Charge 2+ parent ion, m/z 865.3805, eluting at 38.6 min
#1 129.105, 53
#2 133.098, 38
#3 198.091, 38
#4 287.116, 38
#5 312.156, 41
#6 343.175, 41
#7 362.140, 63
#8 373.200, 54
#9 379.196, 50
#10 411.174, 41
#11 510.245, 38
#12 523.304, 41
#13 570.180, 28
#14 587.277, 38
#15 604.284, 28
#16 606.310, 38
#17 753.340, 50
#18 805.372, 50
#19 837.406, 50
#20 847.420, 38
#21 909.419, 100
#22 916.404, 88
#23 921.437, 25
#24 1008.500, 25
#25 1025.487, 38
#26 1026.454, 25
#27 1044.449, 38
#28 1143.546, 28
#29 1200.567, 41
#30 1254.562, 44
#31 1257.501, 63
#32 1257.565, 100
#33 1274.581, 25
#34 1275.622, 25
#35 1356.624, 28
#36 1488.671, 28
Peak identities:
753.340	y6
916.404	y7
1044.449	y8
1143.546	y9
1200.567	y10
1257.565	y11
1356.624	y12
1026.454	y8-H2O
Plausible peptides: {"NDGSVGGVQYFSC(cam)SPR": 0.90}
Cleavages seen: 7 of 15; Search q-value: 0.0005; Source protein: CAP-Gly domain-containing linker protein 4 (Clip4, Q8CI96); Location: 525-540; Organism: Mus musculus; Precursor neutral mass: 1728.746 Da; Residues whose order the peaks leave open: N1-S4, F11-R16

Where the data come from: The sample analysed here came from Mus musculus. Experimental condition: material: testis; genotype: PRSS37-EGFP knock-in heterozygous; extract: anti-GFP immunoprecipitation. Proteins were cut into peptides with trypsin. These spectra were measured on TripleTOF 5600.